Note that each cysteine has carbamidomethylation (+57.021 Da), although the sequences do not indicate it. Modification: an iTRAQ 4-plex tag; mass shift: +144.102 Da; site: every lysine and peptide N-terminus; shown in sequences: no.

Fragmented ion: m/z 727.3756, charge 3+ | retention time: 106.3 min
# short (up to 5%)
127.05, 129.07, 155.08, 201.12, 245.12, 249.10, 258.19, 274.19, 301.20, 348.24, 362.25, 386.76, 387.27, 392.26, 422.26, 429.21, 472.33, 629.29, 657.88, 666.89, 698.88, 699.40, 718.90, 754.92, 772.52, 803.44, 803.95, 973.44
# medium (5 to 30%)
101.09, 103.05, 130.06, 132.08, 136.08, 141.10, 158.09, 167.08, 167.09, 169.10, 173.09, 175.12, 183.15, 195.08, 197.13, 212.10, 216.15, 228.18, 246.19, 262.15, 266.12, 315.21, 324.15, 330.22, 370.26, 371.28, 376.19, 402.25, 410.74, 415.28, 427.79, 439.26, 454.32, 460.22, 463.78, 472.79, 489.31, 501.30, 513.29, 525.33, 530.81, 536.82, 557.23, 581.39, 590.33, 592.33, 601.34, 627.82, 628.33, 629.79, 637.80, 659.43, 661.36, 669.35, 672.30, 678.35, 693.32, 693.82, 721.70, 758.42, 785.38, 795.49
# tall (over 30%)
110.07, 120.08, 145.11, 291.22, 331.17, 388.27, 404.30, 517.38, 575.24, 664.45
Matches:
  ADEDPIMGFHQMFLLK, 99%
Mods: only the fixed ones
Formula: C94[13C]6H154N22[15N]2O26S2
Precursor mass error: +0.0 ppm
Backbone bonds with an ion: 14 of 15
Protein: Nuclear transport factor 2 (NUTF2, P61970)
Species: Homo sapiens
Observed mass: 2179.105 Da
Annotation: immonium H at 110.07; immonium F at 120.08; whole tag at 145.11; b1 at 216.15; int. HQ at 266.12; y1-NH3 at 274.19; y1 at 291.22; b2 at 331.17; y2 at 404.30; b3 at 460.22; y3 at 517.38; y7^2 at 530.81; b4-H2O at 557.23; b4 at 575.24; b10^2 at 629.29; b10^2+i at 629.79; y4 at 664.45; b5 at 672.30; b11^2 at 693.32; b11^2+i at 693.82; parent-NH3^3 at 721.70; y11^2 at 754.92; b6 at 785.38; y5 at 795.49; y12^2 at 803.44; y12^2+i at 803.95; b8 at 973.44

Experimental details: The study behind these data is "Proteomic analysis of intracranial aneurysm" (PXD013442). Sample source (organism): Homo sapiens. Experimental condition: material: brain vessel tissue; groups in itraq mix: control and three intracranial aneurysm subgroups (pooled). The sample was digested using trypsin. MS/MS on LTQ Orbitrap, fragmentation by HCD.